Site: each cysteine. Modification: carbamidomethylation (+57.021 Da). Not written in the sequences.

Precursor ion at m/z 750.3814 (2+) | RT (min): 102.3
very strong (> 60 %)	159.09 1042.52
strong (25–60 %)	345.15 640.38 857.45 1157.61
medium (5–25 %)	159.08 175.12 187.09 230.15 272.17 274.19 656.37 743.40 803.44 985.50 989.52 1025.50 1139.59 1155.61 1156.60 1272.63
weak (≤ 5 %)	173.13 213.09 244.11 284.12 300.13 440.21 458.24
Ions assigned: 175.12: y1, 274.19: y2, 656.37: y6, 743.40: y7, 857.45: y8, 985.50: y9, 1042.52: y10, 1155.61: y11, 159.08: b2, 345.15: b3, 458.24: b4, 1025.50: y10-17, 244.11: int(GW), 159.09: imm. W, 1156.60: y11+i
Interpretation: TGWIGQNSPGVEVR (near certain)
Modifications: none
Molecular formula: C65H102N20O21
Calculated monoisotopic mass: 1498.7528 Da
Mass error: -3.1 ppm
Intensity explained: 70%
Species: Pseudomonas aeruginosa
Order taken from the database: T1-G2, P9-E12

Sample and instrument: The biological material was derived from Pseudomonas aeruginosa PAO1. Conditions of this sample: material: cells; medium: M9 minimal medium; time: 16 h (mid-log phase). The sample was digested using trypsin. Tandem mass spectra were obtained on Q Exactive.